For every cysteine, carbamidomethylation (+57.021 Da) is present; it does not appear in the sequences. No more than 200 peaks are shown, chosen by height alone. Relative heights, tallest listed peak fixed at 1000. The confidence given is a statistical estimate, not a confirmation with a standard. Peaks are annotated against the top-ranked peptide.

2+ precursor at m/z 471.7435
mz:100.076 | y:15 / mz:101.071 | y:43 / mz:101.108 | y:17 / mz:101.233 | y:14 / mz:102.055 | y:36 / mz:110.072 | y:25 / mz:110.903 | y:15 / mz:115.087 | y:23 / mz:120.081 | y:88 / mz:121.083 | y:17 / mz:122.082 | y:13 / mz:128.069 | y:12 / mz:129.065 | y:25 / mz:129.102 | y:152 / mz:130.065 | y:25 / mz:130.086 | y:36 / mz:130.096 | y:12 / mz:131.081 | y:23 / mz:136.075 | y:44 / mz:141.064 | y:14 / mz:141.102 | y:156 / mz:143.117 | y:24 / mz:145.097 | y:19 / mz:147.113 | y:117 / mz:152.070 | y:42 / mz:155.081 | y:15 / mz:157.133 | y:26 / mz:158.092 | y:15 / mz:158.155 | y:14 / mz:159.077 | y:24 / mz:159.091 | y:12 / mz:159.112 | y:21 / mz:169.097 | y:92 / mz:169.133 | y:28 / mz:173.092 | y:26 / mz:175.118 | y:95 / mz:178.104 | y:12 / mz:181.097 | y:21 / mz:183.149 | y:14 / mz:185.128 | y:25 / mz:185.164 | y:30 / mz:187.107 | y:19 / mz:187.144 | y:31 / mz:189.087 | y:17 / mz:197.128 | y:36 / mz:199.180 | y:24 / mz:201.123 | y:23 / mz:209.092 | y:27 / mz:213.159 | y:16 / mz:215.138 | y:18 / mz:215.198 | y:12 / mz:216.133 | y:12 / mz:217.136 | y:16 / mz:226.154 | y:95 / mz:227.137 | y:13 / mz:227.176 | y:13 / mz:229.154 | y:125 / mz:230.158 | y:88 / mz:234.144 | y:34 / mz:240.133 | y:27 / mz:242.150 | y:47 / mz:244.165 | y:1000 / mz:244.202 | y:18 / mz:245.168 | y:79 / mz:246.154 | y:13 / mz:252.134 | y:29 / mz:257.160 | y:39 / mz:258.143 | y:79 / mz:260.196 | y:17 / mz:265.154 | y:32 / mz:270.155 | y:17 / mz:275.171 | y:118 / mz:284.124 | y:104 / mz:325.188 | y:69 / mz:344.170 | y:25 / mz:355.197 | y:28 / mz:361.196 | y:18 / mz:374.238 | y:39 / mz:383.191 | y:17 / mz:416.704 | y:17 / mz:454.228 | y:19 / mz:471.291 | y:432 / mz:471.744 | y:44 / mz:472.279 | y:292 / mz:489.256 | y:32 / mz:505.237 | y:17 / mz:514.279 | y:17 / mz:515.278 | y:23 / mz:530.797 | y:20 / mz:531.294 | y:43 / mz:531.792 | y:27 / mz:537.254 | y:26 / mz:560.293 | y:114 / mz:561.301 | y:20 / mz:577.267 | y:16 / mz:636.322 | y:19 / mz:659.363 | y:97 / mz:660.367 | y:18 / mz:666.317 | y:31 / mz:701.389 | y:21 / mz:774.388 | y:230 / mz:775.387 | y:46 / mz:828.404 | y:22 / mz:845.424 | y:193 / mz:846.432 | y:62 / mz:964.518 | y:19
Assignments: 175.118 y1, 361.196 y2, 489.256 y3, 560.293 y4, 659.363 y5, 774.388 y6, 845.424 y7, 169.097 b2, 284.124 b3, 383.191 b4, 454.228 b5, 158.092 y1-NH3, 344.170 y2-NH3, 828.404 y7-NH3, 141.102 a2, 355.197 a4, 471.744 precursor++, 101.071 Imm-Q, 159.091 Imm-W, 561.301 y4 iso1, 660.367 y5 iso1, 775.387 y6 iso1, 846.432 y7 iso1
ID: PADVAQWR (almost certain, 99%)
Modified residues: none
Formula: C42H63N13O12
Monoisotopic mass: 941.4719 Da
Mass error: +0.6 ppm
Matched intensity: 26%
Bond coverage: 7 of 7

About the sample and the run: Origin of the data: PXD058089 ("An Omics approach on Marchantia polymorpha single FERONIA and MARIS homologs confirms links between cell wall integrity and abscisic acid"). Species of origin: Marchantia polymorpha. Sample conditions: run type: fraction series; material: thallus with rhizoids; pooled conditions: Tak-1, Tak-2, Mpfer-1, Mpmri-1; extract: strong cation exchange fractionation; fraction: SCX fraction 6. Proteolysis was carried out with trypsin. Spectra were recorded on Q Exactive Plus using HCD fragmentation.